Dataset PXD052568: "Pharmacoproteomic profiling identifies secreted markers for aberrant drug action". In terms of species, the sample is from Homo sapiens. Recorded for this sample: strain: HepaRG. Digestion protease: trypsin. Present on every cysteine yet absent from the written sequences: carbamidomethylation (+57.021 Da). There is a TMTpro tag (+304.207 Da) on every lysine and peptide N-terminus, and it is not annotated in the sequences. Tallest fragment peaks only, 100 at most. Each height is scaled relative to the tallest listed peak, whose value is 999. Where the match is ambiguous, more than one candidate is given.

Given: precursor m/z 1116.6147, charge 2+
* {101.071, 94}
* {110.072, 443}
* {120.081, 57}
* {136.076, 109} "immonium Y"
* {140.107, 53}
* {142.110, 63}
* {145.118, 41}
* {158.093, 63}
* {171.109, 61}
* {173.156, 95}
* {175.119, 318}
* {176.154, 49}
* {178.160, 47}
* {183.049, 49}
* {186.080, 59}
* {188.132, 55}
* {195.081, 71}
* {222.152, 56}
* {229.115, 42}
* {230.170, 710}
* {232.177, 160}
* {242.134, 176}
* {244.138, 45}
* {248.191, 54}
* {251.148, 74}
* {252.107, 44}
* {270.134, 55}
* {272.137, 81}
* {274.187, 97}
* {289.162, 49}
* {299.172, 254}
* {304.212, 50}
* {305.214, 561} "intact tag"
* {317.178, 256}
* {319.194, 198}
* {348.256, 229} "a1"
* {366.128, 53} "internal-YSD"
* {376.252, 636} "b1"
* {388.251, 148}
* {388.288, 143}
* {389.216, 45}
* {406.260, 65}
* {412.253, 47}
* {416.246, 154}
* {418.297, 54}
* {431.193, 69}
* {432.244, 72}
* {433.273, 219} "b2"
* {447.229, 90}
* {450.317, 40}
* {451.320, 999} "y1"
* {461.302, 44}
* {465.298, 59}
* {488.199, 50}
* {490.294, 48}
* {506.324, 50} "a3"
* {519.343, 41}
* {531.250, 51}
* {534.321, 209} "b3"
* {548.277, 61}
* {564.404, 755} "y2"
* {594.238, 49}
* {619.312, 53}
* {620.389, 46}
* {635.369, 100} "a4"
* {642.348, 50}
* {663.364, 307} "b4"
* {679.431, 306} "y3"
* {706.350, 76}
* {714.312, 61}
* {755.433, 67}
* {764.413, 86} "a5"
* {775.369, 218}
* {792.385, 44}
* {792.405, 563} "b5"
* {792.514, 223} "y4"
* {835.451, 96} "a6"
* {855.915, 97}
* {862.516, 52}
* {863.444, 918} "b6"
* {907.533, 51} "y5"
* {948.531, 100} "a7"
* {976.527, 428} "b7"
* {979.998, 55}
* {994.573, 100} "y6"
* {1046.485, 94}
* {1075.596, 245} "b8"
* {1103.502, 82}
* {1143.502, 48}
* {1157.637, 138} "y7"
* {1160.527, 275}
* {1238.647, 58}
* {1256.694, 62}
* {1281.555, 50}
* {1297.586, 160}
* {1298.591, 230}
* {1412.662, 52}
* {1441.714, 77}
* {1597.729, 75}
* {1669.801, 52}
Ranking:
#1 AGTEEAIVYSDIDLK - very high
Modified residues: only the fixed ones; Share of listed intensity explained: 50%; Backbone bonds with an ion: 14 of 14; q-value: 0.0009; Protein match: Omega-amidase NIT2 (NIT2, Q9NQR4); Precursor neutral mass: 2231.215 Da; Order taken from the database: none